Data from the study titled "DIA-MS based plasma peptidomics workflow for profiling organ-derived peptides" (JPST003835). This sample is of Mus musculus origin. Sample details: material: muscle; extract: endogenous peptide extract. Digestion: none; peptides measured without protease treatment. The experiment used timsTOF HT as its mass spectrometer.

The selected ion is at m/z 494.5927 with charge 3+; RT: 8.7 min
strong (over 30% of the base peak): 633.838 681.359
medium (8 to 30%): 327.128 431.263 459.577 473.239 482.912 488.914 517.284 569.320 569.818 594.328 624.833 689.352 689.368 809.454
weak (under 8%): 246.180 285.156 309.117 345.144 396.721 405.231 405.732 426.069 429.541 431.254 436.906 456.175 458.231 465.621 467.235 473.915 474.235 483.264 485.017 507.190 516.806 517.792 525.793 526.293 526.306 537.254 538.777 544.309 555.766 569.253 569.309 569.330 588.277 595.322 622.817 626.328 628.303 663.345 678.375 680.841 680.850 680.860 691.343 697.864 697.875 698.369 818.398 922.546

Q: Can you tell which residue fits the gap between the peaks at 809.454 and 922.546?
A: A gap of 113.092 fits leucine or isoleucine (L/I), residue mass 113.084.

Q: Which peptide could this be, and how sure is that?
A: SQESQIKSYGQVK
Posterior probability: 99%

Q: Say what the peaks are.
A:
y2: 246.180
internal GQV: 285.156
b3-H2O: 327.128
b3: 345.144
y7-NH3^2: 396.721
y7^2: 405.231
y4: 431.263
prec-NH3^3: 488.914
y9-NH3^2: 517.284
y9^2: 525.793
y10^2: 569.320
y10^2 13C: 569.818
y5: 594.328
y11-H2O^2: 624.833
y11^2: 633.838
y6-H2O: 663.345
y6: 681.359
y12-NH3^2: 689.352
y12^2: 697.864
y12^2 13C: 698.369
y7: 809.454
y8: 922.546